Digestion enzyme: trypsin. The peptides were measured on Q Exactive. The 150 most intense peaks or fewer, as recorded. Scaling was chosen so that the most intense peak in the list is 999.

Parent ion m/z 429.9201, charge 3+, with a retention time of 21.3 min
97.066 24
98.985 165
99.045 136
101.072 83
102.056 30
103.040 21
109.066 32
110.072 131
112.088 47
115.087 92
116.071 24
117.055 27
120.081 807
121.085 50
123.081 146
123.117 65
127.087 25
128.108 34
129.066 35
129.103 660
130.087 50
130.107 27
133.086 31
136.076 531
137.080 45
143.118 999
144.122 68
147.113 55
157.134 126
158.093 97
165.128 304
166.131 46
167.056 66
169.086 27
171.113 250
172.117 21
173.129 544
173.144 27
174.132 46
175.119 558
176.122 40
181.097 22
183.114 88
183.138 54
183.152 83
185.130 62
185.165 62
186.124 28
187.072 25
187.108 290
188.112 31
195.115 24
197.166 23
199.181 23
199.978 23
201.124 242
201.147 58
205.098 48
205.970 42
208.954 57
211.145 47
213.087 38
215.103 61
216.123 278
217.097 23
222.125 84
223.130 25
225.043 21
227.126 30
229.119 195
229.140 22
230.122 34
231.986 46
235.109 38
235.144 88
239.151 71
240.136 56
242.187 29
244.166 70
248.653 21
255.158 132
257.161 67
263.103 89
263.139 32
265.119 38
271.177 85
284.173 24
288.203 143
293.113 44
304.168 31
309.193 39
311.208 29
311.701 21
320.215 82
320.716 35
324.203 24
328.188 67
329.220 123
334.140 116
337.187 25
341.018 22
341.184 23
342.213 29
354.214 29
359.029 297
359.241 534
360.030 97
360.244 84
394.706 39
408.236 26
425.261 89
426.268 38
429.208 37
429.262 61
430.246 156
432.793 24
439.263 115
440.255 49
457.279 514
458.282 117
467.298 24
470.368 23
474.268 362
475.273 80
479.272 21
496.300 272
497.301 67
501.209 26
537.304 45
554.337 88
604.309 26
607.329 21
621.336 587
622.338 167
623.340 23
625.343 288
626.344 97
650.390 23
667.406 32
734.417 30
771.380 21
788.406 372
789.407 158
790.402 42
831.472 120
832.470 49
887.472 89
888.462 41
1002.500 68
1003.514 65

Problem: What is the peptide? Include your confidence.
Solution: {"SLKQPLFDAIR": 0.99}

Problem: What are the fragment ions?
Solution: 175.119 y1; 288.203 y2; 359.241 y3; 474.268 y4; 621.336 y5; 734.417 y6; 831.472 y7; 201.124 b2; 329.220 b3; 457.279 b4; 229.140 b4++; 554.337 b5; 667.406 b6; 158.093 y1-NH3; 271.177 y2-NH3; 342.213 y3-NH3; 604.309 y5-NH3; 183.114 b2-H2O; 311.208 b3-H2O; 439.263 b4-H2O; 440.255 b4-NH3; 537.304 b5-NH3; 650.390 b6-NH3; 173.129 a2; 334.140 internal-FDA; 354.214 internal-KQP; 467.298 internal-LKQP; 101.072 Imm-Q; 112.088 Imm-R-NH3; 120.081 Imm-F; 121.085 Imm-F isotope; 174.132 a2 isotope; 176.122 y1 isotope; 360.244 y3 isotope; 458.282 b4 isotope; 475.273 y4 isotope; 622.338 y5 isotope; 623.340 y5 2nd isotope; 832.470 y7 isotope

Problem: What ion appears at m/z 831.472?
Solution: Ion: y7. m/z: 831.472. Corresponds to the last 7 residues (PLFDAIR), charge 1+.

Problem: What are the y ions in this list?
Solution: y1, y2, y3, y4, y5, y6 and y7.